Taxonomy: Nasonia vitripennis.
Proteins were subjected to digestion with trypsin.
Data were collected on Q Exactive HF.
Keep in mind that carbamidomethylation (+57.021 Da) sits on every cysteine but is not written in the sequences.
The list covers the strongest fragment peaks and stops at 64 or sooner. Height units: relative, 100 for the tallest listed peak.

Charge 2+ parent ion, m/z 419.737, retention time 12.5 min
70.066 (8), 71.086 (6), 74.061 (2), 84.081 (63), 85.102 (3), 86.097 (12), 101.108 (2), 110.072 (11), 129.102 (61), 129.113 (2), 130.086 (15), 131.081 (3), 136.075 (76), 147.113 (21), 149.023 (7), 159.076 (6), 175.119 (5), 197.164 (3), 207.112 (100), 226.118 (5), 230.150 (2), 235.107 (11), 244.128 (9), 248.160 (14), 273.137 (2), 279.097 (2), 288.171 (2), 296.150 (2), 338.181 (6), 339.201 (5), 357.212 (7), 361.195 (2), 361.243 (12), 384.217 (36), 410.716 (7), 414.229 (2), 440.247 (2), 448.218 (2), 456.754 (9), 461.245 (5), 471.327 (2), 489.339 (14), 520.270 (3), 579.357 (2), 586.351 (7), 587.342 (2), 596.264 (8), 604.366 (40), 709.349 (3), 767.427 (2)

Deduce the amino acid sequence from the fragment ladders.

For precursor m/z 419.737 and charge 2+: neutral mass 837.459 Da.

We read the y series from the C-terminus, starting from water plus a proton (19.018):
y1 147.113: +128.095 = K
y2 248.160: +101.047 = T
y3 361.243: +113.083 = L/I
y4 489.339: +128.096 = K
y5 604.366: +115.027 = D
y6 767.427: +163.061 = Y
From the last y ion to the intact peptide (MH+): 71.04 = A

It matches AYDKLTK, which is 837.460 Da by calculation. These steps cannot tell L from I.

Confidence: 99%
Assignments:
147.113,y1
248.160,y2
361.243,y3
489.339,y4
604.366,y5
767.427,y6
384.217,y6^2
235.107,b2
129.102,y1-H2O
130.086,y1-NH3
230.150,y2-H2O
471.327,y4-H2O
586.351,y5-H2O
587.342,y5-NH3
207.112,a2
244.128,internal DK
279.097,internal YD
357.212,internal DKL
74.061,immonium T
84.081,immonium K-NH3
86.097,immonium L/I
101.108,immonium K
136.075,immonium Y